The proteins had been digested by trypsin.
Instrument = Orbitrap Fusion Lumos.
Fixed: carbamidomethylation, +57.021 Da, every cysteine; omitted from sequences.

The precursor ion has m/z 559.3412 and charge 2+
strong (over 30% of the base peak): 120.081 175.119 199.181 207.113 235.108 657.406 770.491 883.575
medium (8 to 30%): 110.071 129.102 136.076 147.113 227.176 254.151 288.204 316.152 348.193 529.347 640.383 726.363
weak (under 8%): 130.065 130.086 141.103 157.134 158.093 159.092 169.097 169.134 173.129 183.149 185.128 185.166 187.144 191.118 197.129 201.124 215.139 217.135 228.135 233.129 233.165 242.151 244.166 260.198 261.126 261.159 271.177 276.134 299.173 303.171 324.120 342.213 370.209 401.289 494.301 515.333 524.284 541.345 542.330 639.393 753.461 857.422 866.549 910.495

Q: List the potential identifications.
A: SFLLQQLLR (99%)

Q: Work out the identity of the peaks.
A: 207.113 a2; 770.491 y6; 657.406 y5; 235.108 b2; 883.575 y7; 120.081 Imm-F; 175.119 y1; 199.181 internal-LL-CO; 348.193 b3; 529.347 y4; 288.204 y2; 227.176 internal-LL; 640.383 y5-NH3; 401.289 y3; 271.177 y2-NH3; 233.165 internal-FL-CO; 261.159 internal-FL; 242.151 internal-LQ; 753.461 y6-NH3; 158.093 y1-NH3; 370.209 internal-LQQ; 866.549 y7-NH3

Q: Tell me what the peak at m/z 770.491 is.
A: You are looking at y6 at m/z 770.491, which corresponds to the last 6 residues (LQQLLR), charge 1+.

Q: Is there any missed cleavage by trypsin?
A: Missed cleavages: none.